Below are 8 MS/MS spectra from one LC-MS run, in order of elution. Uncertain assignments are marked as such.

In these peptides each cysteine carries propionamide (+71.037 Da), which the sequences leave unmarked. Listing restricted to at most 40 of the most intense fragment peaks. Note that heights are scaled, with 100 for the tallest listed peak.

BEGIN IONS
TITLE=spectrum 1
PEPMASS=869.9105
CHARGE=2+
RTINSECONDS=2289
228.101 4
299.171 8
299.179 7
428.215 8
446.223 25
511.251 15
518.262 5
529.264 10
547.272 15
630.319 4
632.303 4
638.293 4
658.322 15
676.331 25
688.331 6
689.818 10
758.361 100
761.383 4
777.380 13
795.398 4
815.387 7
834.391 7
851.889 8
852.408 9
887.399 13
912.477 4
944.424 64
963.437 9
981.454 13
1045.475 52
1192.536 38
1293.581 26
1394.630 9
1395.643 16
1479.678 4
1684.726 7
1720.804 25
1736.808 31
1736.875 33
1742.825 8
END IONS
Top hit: ASSVTTFTGEPNTCPR - 0.99
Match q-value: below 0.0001 | Source protein: Cysteine-rich protein 2 (CRIP2, P52943) | Residues: 113-128 | Order taken from the database: S2-V4, P11-N12, C14-R16
Ion assignments: 228.101 b3-H2O; 428.215 b5-H2O; 446.223 b5; 529.264 b6-H2O; 547.272 b6; 638.293 y11-H2O^2+; 676.331 b7-H2O; 758.361 y6; 777.380 b8-H2O; 795.398 b8; 834.391 y15^2+; 852.408 b9; 887.399 y7; 944.424 y8; 963.437 b10-H2O; 981.454 b10; 1045.475 y9; 1192.536 b12; 1293.581 b13; 1394.630 y12

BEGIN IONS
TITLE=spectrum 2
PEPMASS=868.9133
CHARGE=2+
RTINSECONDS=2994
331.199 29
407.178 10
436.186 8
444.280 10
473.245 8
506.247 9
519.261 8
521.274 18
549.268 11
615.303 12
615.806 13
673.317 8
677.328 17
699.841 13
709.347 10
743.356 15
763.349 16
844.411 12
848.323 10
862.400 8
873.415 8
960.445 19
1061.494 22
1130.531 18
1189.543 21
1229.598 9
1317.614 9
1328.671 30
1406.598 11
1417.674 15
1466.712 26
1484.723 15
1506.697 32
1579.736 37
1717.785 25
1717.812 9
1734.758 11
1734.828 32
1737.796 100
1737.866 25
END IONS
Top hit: VMLEGDSEEM(+15.99)GVIPSK - 0.90
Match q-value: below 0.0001 | Source protein: Disks large homolog 2 (DLG2, Q15700) | Residues: 584-599 | Order taken from the database: V1-M2, L3-E4, G5-V12, P14-K16
Ion assignments: 331.199 y3; 444.280 y4; 473.245 b4; 1189.543 y11-H2O; 1406.598 b13; 1506.697 y14

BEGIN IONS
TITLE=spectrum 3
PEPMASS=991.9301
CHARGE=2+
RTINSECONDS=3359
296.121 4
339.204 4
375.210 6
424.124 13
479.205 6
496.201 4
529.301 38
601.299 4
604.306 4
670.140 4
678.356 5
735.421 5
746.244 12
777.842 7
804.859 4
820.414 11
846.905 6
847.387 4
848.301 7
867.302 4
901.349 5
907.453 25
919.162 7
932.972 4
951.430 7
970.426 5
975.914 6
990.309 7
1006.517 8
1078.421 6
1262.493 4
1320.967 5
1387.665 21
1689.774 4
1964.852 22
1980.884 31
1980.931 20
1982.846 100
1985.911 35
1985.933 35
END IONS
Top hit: M(+15.99)M(+15.99)EYGTTMVSYQPLGDK - 0.75 or M(+15.99)MEYGTTM(+15.99)VSYQPLGDK - 0.10 or MM(+15.99)EYGTTM(+15.99)VSYQPLGDK - 0.05
Source protein: Glutamate decarboxylase 2 (GAD2, Q05329) | Residues: 537-553
Ion assignments (first sequence): 424.124 b3; 529.301 y5; 820.414 y7; 907.453 y8; 1006.517 y9; 1982.846 prec

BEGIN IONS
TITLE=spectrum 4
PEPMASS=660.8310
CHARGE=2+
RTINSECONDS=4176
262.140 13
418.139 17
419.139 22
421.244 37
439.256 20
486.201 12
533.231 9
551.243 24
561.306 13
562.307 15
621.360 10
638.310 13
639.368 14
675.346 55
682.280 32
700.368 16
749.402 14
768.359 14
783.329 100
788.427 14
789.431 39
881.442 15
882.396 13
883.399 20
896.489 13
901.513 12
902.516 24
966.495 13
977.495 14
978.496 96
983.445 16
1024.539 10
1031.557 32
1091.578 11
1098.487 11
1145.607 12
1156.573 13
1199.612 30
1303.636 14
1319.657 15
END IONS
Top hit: (-17.03)-QLITVTMSSDSR - 0.90
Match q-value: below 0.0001 | Source protein: Pyruvate dehydrogenase protein X component, mitochondrial (PDHX, O00330) | Residues: 465-476 | Order taken from the database: Q1-I3, S8-R12
Ion assignments: 421.244 b4-H2O; 439.256 b4; 533.231 y5-H2O; 551.243 y5; 621.360 b6-H2O; 639.368 b6; 682.280 y6; 783.329 y7; 882.396 y8; 983.445 y9
Probably co-isolated: CNEIINWLDK (2+), giving 262.140 y2; 418.139 b3; 561.306 y4; 675.346 y5; 788.427 y6; 901.513 y7

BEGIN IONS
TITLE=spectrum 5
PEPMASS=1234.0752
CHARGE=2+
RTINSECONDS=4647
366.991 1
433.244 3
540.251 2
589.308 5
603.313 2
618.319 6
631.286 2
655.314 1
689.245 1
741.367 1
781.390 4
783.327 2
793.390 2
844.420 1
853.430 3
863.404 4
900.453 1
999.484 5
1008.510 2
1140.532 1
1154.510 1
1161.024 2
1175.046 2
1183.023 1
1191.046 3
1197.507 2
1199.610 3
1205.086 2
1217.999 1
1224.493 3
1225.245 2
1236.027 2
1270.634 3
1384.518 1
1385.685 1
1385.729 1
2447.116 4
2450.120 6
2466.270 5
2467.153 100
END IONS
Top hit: LIEGCFEGYNATVFAYGQTGAGK - 0.90
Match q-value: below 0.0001 | Source protein: Kinesin-like protein KIF21A (KIF21A, Q7Z4S6) | Residues: 72-94 | Order taken from the database: L1-E7, G8-N10, T12-V13, F14-A15, G17-Q18, T19-K23
Ion assignments: 433.244 y5; 618.319 y7; 781.390 y8; 863.404 b7; 999.484 y10; 1197.507 b10; 1199.610 y12; 1270.634 y13; 2467.153 prec

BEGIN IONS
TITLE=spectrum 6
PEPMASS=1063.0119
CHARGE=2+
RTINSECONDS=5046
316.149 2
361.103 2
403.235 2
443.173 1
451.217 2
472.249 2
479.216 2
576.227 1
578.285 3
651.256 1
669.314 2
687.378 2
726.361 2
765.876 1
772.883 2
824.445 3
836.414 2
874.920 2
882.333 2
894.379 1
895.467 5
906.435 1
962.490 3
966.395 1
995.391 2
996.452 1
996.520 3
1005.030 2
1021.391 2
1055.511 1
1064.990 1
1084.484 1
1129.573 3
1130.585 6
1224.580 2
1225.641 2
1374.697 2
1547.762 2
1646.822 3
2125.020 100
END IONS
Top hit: SDIYVCMISFAHNVAAQGK - 0.90
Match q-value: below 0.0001 | Source protein: Rab GDP dissociation inhibitor beta (GDI2, P50395) | Residues: 330-348 | Order taken from the database: S1-I3, C6-I8, S9-F10, N13-A15, A16-K19
Ion assignments: 316.149 b3; 403.235 y4; 451.217 a4; 479.216 b4; 578.285 b5; 687.378 y7; 765.876 y14-NH3^2+; 824.445 y8; 895.467 y9; 996.452 b8; 1129.573 y11; 1225.641 y12-NH3; 1547.762 y14; 1646.822 y15; 2125.020 prec

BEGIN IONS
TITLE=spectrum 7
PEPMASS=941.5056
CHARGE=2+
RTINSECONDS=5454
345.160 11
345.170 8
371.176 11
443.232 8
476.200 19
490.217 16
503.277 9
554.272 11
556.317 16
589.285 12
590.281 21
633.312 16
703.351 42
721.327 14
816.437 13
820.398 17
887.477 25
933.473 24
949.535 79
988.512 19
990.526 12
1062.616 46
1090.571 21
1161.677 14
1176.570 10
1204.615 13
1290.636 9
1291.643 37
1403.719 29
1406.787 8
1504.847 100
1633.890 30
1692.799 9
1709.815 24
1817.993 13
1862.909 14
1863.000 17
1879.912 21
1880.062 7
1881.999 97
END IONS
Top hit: FTEPVM(+15.99)VLPSGTFLSLK - 0.90
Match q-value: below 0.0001 | Source protein: Syntaxin-binding protein 5-like (STXBP5L, Q9Y2K9) | Residues: 877-893 | Order taken from the database: F1-T2, P4-M6, P9-K17
Ion assignments: 443.232 internal PVM(+15.99)V; 556.317 internal PVM(+15.99)VL; 721.327 b6; 820.398 b7; 933.473 b8; 949.535 y9; 1062.616 y10; 1161.677 y11; 1504.847 y14; 1633.890 y15; 1881.999 prec

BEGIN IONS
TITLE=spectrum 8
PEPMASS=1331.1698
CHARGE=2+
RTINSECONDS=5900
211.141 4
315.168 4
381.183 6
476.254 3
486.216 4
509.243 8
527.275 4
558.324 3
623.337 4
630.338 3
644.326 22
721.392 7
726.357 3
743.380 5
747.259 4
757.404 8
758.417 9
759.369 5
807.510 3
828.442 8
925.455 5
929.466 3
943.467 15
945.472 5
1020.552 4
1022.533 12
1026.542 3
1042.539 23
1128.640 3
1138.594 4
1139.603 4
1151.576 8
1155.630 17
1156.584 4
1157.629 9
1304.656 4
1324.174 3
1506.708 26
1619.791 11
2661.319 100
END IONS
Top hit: TDSINILADVLPEEMPTTVLQSM(+15.99)K - 0.90
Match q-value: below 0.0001 | Source protein: Striatin-interacting protein 1 (STRIP1, Q5VSL9) | Residues: 539-562 | Order taken from the database: T1-I6, P12-E14, P16-T18, V19-L20, S22-K24
Ion assignments: 315.168 internal SIN; 381.183 y3; 509.243 y4; 558.324 y5-CH4SO; 644.326 b6; 721.392 y6; 757.404 b7; 828.442 b8; 925.455 b9-H2O; 943.467 b9; 1020.552 y9; 1042.539 b10; 1138.594 b11-NH3; 1139.603 b11-NH3 isotope; 1151.576 y10; 1155.630 b11; 1506.708 y13; 1619.791 y14; 2661.319 prec

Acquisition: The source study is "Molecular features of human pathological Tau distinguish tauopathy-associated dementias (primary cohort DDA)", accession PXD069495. Sample species: Homo sapiens. The sample: material: cerebral cortex; clinical group: chronic traumatic encephalopathy; extract: sarkosyl-insoluble fraction. enzyme=trypsin. Instrument for these spectra: timsTOF Pro.